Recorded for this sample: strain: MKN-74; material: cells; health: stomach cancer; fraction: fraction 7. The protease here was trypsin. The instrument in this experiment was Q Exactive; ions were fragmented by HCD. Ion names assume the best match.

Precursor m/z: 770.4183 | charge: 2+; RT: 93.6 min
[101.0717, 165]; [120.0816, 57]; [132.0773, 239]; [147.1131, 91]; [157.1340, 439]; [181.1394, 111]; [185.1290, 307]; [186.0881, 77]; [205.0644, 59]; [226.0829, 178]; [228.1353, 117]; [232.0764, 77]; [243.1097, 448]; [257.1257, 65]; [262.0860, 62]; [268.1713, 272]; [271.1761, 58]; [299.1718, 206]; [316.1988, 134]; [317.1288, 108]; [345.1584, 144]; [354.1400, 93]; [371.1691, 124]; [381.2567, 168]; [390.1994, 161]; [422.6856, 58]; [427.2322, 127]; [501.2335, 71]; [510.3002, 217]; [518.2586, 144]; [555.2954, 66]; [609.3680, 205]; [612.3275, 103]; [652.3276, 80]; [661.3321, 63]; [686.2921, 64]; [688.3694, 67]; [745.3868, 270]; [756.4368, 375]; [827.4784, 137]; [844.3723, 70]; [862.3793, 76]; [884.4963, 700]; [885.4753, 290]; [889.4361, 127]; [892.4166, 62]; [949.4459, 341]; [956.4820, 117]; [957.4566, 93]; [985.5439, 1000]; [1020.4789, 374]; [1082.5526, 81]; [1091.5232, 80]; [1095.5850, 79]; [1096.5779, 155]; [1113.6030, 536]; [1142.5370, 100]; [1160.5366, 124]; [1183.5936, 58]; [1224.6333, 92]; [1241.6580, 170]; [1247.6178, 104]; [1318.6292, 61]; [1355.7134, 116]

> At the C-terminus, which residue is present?
R = arginine.

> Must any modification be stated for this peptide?
Yes, a heavy SILAC label on R14.

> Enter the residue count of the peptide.
A total of 14 residues.

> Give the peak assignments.
  181.1394 y1 +R(+6.02)
  268.1713 y2 +S
  381.2567 y3 +I
  510.3002 y4 +E
  609.3680 y5 +V
  756.4368 y6 +F
  827.4784 y7 +A
  884.4963 y8 +G
  985.5439 y9 +T
  1113.6030 y10 +Q
  1241.6580 y11 +Q
  1355.7134 y12 +N
  185.1290 b2 +AI
  299.1718 b3 +N
  427.2322 b4 +Q
  555.2954 b5 +Q
  1095.5850 y10-H2O
  1096.5779 y10-NH3
  1224.6333 y11-NH3
  612.3275 y11-H2O²⁺
  157.1340 a2
  271.1761 a3
  228.1353 int IN
  243.1097 int NQ
  257.1257 int QQ
  371.1691 int NQQ
  101.0717 imm. Q
  120.0816 imm. F

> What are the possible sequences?
AINQQTGAFVEISR(+6.02) (confidence 99%)

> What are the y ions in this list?
y1, y2, y3, y4, y5, y6, y7, y8, y9, y10, y11 and y12.

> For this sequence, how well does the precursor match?
Theoretical m/z = 770.4147, thus error = +4.7 ppm.

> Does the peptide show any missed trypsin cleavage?
None.

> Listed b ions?
b2, b3, b4 and b5.